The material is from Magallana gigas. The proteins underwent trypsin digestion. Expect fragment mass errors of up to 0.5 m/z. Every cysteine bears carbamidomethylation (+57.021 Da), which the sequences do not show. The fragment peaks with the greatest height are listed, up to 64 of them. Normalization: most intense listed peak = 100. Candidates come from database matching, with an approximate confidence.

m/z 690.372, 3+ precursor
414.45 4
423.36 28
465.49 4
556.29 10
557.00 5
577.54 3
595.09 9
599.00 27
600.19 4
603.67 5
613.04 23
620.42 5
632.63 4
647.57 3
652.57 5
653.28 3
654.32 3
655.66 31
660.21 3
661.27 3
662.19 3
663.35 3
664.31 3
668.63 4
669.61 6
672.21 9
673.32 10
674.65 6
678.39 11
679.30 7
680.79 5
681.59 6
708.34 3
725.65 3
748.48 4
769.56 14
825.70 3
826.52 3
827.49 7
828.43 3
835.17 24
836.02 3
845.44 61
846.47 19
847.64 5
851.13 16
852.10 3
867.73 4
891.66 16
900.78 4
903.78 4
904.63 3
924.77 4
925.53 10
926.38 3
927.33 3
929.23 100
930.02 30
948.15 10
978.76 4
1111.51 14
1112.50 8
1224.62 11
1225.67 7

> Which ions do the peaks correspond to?
423.36: y8^2 or b8^2
556.29: b10^2
613.04: b11^2 or y11^2
620.42: y6
655.66: y18-18^3 or y18-17^3
748.48: y7
769.56: y14^2
835.17: y15^2
845.44: y8 or b8
891.66: y16^2
948.15: y17^2
1111.51: b10
1112.50: b10 M+1
1224.62: y11 or b11

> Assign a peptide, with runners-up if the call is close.
SSLLMSILHELPQTEGSVK
ID confidence: confident
Other contenders: none close

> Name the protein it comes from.
Cystic fibrosis transmembrane conductance regulator (A0A8W8IQ92), residues 454 to 472; number of other genes with the same peptide: 1.

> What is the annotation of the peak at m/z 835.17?
For m/z 835.17, the assignment is y15^2: the last 15 residues (MSILHELPQTEGSVK), charge 2+.

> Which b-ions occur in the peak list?
b10.

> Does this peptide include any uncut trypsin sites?
No missed cleavages.